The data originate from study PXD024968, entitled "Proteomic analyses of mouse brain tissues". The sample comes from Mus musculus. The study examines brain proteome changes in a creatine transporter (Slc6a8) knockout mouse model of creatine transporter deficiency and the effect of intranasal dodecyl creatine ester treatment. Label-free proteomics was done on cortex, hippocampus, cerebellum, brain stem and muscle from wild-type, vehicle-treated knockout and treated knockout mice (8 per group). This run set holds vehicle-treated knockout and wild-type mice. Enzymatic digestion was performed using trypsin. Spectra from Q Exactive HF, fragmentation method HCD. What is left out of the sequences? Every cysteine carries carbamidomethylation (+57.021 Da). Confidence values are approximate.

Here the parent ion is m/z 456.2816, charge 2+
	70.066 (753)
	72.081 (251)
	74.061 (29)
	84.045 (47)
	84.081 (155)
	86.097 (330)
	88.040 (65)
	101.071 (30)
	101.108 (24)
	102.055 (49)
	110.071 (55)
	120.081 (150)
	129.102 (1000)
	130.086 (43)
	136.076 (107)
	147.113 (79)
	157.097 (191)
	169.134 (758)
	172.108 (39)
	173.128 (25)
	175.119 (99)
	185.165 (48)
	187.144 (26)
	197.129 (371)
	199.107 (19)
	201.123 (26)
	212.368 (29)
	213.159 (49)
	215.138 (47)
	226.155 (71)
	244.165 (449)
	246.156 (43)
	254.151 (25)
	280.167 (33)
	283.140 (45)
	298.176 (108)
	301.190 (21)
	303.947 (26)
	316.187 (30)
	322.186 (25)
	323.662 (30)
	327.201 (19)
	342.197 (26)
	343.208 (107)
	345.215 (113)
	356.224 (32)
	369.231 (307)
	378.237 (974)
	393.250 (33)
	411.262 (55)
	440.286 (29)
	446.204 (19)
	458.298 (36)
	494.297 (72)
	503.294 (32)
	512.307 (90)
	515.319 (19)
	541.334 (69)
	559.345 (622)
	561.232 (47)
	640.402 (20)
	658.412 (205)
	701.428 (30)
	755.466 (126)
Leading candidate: GVPVTLTPK
Probability: 99%
Mods: none
Mass error: -0.1 ppm
Intensity explained: 85%
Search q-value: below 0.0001
Protein match: Nascent polypeptide-associated complex subunit alpha, muscle-specific form (Naca, P70670)
Position in protein: 1265-1273
Organism: Mus musculus
Stretches of unproven order: G1-V2
Ion assignments: y1 at 147.113 | y2 at 244.165 | y3 at 345.215 | y4 at 458.298 | y5 at 559.345 | y6 at 658.412 | y7 at 755.466 | y7^2 at 378.237 | b2 at 157.097 | b3 at 254.151 | y1-17 at 130.086 | y3-18 at 327.201 | y4-18 at 440.286 | y5-18 at 541.334 | y6-18 at 640.402 | y7-18^2 at 369.231 | a2 at 129.102 | a3 at 226.155 | internal VP-28 at 169.134 | internal VT-28 at 173.128 | internal TL-28 at 187.144 | internal VP at 197.129 | internal TP at 199.107 | internal VT at 201.123 | internal TL at 215.138 | internal PVT-18 at 280.167 | internal PVT at 298.176 | internal TLT at 316.187 | internal PVTL at 411.262 | internal PVTLT at 512.307 | immonium P at 70.066 | immonium V at 72.081 | immonium T at 74.061 | immonium K-17 at 84.081 | immonium L/I at 86.097 | immonium K at 101.108